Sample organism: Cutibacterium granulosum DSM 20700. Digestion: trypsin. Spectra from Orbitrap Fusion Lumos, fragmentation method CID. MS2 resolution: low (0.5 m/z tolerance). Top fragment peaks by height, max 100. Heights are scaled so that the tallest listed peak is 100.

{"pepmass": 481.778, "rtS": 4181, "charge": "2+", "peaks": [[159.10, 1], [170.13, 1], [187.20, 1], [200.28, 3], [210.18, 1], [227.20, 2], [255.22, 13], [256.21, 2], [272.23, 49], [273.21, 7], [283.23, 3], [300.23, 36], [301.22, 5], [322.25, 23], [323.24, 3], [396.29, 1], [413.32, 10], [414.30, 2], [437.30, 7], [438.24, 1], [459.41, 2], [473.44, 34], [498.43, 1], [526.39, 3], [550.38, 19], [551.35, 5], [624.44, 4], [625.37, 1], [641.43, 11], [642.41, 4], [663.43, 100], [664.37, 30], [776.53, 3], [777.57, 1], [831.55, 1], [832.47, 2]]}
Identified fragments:
272.23,a2
283.23,b2-NH3
300.23,b2
322.25,y2
413.32,b3
414.30,b3+i
437.30,y3
438.24,y3+i
526.39,b4
550.38,y4
551.35,y4+i
624.44,b5-NH3
625.37,b5-NH3+i
641.43,b5
642.41,b5+i
663.43,y5
664.37,y5+i
776.53,y6
777.57,y6+i
Candidates:
1. WILLDFR (prob. 0.99)
PTMs: none; Chemical formula: C48H71N11O10; Calculated mass: 961.5385 Da; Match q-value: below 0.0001; Taxon: Cutibacterium granulosum; Residues the ladder does not order: F6-R7